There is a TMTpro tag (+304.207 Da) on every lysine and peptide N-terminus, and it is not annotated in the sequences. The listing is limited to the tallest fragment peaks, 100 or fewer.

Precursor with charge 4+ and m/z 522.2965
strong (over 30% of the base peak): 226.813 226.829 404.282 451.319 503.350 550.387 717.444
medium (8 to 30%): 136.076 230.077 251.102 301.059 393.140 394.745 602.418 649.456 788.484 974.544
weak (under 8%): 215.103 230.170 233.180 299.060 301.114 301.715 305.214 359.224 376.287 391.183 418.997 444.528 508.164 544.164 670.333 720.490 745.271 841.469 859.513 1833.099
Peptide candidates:
1) VVVDAADYNDAVVK - 99%
PTMs: only the fixed ones; Elemental formula: C81[13C]14H154N18[15N]4O29; Calculated monoisotopic mass: 2085.1603 Da; Precursor error: -1.6 ppm; Intensity explained: 74%; Bond coverage: 11 of 13; Protein: Uncharacterized protein (Bd2212, Q6ML11); Residues: 442-455; Species: Bdellovibrio bacteriovorus; Measured neutral mass: 2085.157 Da
Ion assignments:
  136.076 Imm-Y
  215.103 int VD
  230.077 int ND
  301.114 int NDA
  305.214 whole tag
  376.287 a1
  393.140 int DYN
  404.282 b1
  451.319 y1
  503.350 b2
  508.164 int DYND
  550.387 y2
  602.418 b3
  649.456 y3
  717.444 b4
  720.490 y4
  788.484 b5
  859.513 b6
  974.544 b7

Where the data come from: The sample analysed here came from Bdellovibrio bacteriovorus HD100. The sample: strain: HD100 and K-12 MG1655; material: cell pellet; genotype: wild type; medium: Ca/HEPES buffer. Enzymatic digestion was performed using trypsin. Analysis was carried out on Orbitrap Fusion Lumos.